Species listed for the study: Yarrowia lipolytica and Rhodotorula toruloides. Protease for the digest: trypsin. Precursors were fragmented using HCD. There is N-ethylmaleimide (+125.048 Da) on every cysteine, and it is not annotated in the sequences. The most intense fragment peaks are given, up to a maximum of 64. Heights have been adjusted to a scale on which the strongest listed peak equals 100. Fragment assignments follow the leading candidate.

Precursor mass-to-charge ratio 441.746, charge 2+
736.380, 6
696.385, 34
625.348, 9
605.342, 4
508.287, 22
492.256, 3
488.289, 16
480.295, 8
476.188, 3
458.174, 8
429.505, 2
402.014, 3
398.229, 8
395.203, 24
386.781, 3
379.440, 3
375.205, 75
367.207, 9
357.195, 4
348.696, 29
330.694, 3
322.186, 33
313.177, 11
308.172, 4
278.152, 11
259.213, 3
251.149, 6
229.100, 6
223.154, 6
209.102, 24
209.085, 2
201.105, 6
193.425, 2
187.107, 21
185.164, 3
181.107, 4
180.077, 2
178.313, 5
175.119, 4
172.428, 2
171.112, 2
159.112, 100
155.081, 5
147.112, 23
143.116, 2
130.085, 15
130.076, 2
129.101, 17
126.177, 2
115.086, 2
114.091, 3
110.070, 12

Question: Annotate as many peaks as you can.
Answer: 110.070: immonium H, 129.101: y1-H2O+, 130.085: y1-NH3+, 143.116: internal VA-CO, 147.112: y1+, 159.112: a2+, 171.112: internal VA, 181.107: internal AH-CO, 187.107: b2+, 201.105: internal PM-CO, 209.102: internal AH, 223.154: internal HI-CO, 229.100: internal PM, 251.149: internal HI, 278.152: y2+, 308.172: internal VAH, 313.177: y5++, 322.186: internal AHI, 348.696: y6++, 357.195: y3-H2O+, 367.207: a4+, 375.205: y3+, 395.203: b4+, 398.229: y7++, 480.295: a5+, 488.289: y4+, 508.287: b5+, 605.342: b6+, 625.348: y5+, 696.385: y6+, 736.380: b7+

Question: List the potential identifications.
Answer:
1) SVAHIPMK [confident, 99%]

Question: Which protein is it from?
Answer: Cleft lip and palate associated transmembrane protein (FGENESH: predicted gene_12.90, A0A0K3CK40, Rhodotorula toruloides), residues 555 to 562; it is shared, with other genes numbering 2.

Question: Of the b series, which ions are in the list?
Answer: b2, b4, b5, b6 and b7.